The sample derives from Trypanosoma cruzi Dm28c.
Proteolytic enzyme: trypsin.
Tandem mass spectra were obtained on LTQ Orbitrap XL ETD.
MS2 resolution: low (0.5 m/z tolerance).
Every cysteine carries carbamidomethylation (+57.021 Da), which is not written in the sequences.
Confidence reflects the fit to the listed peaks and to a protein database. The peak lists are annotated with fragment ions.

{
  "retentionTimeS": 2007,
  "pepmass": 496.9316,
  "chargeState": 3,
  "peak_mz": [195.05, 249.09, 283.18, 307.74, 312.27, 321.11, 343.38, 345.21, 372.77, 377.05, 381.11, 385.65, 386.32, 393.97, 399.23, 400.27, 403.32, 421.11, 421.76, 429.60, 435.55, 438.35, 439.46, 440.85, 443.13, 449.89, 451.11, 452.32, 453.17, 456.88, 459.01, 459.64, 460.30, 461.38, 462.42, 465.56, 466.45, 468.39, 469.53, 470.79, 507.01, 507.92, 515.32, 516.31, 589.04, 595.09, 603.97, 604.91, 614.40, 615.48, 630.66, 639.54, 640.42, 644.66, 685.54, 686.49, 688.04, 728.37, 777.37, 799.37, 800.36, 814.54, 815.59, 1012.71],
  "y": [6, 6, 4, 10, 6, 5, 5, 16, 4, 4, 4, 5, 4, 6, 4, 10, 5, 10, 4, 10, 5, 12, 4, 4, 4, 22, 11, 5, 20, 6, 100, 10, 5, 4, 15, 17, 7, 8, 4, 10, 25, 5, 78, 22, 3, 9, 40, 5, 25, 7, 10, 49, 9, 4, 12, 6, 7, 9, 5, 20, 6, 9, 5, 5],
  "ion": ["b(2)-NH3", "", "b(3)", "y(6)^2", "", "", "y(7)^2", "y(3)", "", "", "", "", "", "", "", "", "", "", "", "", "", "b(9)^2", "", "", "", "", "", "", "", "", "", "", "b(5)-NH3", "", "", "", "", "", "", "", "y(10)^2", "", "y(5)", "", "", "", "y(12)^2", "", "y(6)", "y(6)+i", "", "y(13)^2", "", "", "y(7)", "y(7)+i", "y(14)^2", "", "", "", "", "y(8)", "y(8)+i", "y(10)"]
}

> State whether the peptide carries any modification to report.
Negative.

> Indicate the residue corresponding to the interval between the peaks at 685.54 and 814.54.
The two peaks differ by 129.00; this matches glutamate (E), residue mass 129.04.

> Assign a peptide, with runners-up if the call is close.
NPAGHPTEAVGLPTK
Conf.: 99%

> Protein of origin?
Putative retrotransposon hot spot (RHS) protein (C4B63_403g6, A0A2V2UFS7), residues 766 to 780.

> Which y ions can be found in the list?
y3, y5, y6, y7, y8, y10, y12, y13 and y14.

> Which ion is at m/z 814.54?
m/z 814.54 is assigned as y(8), that is, the last 8 residues (EAVGLPTK), charge 1+.